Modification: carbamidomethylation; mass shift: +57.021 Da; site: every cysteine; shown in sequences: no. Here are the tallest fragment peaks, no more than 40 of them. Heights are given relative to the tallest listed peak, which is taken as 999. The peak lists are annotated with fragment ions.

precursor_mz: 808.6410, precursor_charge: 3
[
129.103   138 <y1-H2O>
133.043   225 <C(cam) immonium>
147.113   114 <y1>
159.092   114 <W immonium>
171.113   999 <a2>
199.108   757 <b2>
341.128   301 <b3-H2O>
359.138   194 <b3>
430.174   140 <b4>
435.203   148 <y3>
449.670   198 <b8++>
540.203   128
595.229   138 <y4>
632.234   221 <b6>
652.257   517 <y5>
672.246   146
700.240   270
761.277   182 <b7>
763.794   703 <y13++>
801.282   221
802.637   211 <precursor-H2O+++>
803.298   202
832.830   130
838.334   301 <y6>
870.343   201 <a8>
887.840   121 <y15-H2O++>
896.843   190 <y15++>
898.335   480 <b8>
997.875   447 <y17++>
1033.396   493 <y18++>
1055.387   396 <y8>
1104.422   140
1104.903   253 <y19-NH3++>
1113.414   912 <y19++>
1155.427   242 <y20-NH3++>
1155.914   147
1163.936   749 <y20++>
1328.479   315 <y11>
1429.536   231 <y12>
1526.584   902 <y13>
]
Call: PTCASDEHPTGSEGCWGCCQK - 99%
Molecular formula: C95H142N30O37S4
Calculated mass: 2422.9035 Da
Precursor mass error: -1.0 ppm
Matched intensity: 89%
Bond coverage: 15 of 20
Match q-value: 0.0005
Protein match: AsorizinA (oeiA, A0A0H5BJN0)
Species: Aspergillus oryzae

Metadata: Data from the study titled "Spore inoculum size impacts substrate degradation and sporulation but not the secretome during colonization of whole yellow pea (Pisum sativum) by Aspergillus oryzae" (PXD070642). The study's record names Lathyrus oleraceus and Aspergillus oryzae RIB40. Conditions of this sample: material: aqueous extract of colonized pea; time: 7 days; medium: whole yellow pea (solid-state fermentation). Digestion of the proteins employed trypsin. Instrument: Orbitrap Exploris 480.